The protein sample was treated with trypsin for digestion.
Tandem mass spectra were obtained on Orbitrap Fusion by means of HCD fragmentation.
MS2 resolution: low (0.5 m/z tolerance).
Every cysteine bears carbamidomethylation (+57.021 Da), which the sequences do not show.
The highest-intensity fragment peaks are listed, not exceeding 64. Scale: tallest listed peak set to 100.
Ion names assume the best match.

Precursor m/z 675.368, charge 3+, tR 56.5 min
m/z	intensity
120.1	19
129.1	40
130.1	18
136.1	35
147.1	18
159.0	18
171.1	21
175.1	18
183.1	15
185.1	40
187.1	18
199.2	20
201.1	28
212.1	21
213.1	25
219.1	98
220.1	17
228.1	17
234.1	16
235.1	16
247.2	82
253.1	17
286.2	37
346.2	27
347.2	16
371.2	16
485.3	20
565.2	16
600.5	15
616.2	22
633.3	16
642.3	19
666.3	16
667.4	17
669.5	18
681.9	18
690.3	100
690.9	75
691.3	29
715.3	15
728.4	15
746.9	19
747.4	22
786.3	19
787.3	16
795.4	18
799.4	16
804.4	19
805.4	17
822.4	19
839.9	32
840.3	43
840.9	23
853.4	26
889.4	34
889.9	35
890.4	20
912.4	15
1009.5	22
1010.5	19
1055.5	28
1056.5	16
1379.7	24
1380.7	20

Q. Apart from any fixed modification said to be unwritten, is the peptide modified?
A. None.

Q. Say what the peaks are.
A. y1 +K 147.1, y2 +S 234.1, y8 853.4, y10 +SD 1055.5, y13 +PNL 1379.7, y13++ 690.3, y14++ +L 747.4, y15++ +D 804.4, y16++ +A 840.3, y17++ +V 889.9, b2 +VF 247.2, b3 +V 346.2, y1-H2O 129.1, y15-H2O++ 795.4, a2 219.1, y12++ or y18+++ 642.3, precursor-H2O+++ 669.5, Imm-F 120.1, y13 M+1 1380.7

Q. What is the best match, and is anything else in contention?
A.
* VFVADLPNLSDGQLAHISK - firm, 99%

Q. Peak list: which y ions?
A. y1, y2, y8, y10, y13, y14, y15, y16 and y17.

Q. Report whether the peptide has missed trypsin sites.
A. No missed cleavages.